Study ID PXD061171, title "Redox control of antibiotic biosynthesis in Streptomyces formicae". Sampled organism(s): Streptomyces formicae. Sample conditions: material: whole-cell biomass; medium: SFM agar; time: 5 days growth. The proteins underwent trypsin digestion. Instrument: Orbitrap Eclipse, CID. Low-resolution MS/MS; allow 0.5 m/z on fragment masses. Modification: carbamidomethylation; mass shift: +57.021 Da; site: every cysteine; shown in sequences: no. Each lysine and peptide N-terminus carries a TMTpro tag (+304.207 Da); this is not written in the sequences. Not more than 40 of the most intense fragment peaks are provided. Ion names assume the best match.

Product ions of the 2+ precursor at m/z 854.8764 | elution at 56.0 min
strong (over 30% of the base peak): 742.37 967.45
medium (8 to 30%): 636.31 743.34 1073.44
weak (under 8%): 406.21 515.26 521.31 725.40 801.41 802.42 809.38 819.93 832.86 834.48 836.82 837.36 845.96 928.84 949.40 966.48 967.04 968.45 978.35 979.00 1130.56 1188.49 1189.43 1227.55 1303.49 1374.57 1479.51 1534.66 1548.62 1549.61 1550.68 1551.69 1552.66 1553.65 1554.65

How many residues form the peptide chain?
11 residues in total.

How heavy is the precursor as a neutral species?
Using (m/z − 1.00728) × 2, the mass is 1707.738 Da.

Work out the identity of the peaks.
y_5: 742.37
y_8: 1073.44
y_9: 1188.49
b_2: 521.31
b_3: 636.31
b_6: 967.45
b_8: 1227.55
b_9: 1374.57
b_10: 1534.66
b_6-H2O: 949.40
precursor-H2O 2+: 845.96
y_5 isotope: 743.34
b_6 isotope: 968.45
y_9 isotope: 1189.43

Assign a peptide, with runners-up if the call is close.
1. TDDTDDPYFCR, 99%

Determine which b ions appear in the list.
b2, b3, b6, b8, b9 and b10.